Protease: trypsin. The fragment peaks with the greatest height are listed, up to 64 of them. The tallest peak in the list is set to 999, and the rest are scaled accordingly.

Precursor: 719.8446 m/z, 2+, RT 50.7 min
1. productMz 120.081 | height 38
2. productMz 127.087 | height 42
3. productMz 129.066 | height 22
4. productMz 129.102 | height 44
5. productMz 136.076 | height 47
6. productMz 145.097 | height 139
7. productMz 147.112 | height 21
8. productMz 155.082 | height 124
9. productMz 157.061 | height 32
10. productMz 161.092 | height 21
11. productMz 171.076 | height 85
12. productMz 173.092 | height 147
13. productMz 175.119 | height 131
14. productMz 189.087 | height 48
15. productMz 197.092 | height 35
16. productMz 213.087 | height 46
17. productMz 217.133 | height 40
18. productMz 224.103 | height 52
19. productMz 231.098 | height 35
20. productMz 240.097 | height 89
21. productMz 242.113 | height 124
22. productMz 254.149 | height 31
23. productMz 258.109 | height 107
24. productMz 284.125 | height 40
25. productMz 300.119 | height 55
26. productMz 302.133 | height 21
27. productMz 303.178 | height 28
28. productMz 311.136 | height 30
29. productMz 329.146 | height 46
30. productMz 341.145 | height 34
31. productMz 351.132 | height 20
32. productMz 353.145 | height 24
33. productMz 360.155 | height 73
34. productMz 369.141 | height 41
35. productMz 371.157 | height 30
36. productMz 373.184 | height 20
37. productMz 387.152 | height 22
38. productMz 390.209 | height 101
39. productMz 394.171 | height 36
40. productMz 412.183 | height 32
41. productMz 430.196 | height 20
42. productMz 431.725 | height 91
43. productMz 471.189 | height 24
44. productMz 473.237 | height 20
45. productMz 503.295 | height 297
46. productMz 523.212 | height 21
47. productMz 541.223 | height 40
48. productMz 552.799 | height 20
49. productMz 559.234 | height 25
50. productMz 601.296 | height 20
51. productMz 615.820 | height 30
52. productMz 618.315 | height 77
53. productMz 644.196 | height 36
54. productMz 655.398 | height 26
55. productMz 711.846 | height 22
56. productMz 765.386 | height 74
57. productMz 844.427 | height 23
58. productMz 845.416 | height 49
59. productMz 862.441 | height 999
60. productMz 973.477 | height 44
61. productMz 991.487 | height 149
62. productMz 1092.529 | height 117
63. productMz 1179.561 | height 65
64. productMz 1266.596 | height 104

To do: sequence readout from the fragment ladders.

A neutral mass of 1437.675 Da follows from the precursor at m/z 719.8446 with charge 2+.

y ladder (C-terminus first), start = water + proton (19.018):
y1 175.119: +156.101 = R
y2 303.178: +128.059 = Q
y3 390.209: +87.031 = S
y4 503.295: +113.086 = L/I
y5 618.315: +115.020 = D
y6 765.386: +147.071 = F
y7 862.441: +97.055 = P
y8 991.487: +129.046 = E
y9 1092.529: +101.042 = T
y10 1179.561: +87.032 = S
y11 1266.596: +87.035 = S
Interval from the last y ion to the full peptide (MH+): 172.09 = possibly A + T (order not shown)

Partial sequence: <172.09>SSTEPFDLSQR. Leu and Ile weigh the same, so both are written L.

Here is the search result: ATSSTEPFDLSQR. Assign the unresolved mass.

Gap 172.09 -> AT (172.085)
Peptide mass: 1437.674 Da (calculated).

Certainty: very high, 99%
Ion assignments:
F immonium: 120.08
a2+: 145.10
b2-H2O+: 155.08
int(TS-CO): 161.09
int(TS-H2O): 171.08
b2+: 173.09
y1+: 175.12
int(TS): 189.09
int(TE-H2O): 213.09
int(TE): 231.10
b3-H2O+: 242.11
y2+: 303.18
b4-H2O+: 329.15
int(PFD): 360.16
y3-NH3+: 373.18
y3+: 390.21
b5-H2O+: 430.20
y7++: 431.73
int(PFDL): 473.24
y4+: 503.30
b6-H2O+: 559.23
y5-NH3+: 601.30
y5+: 618.32
y6+: 765.39
y7-H2O+: 844.43
y7-NH3+: 845.42
y7+: 862.44
y8-H2O+: 973.48
y8+: 991.49
y9+: 1092.53
y10+: 1179.56
y11+: 1266.60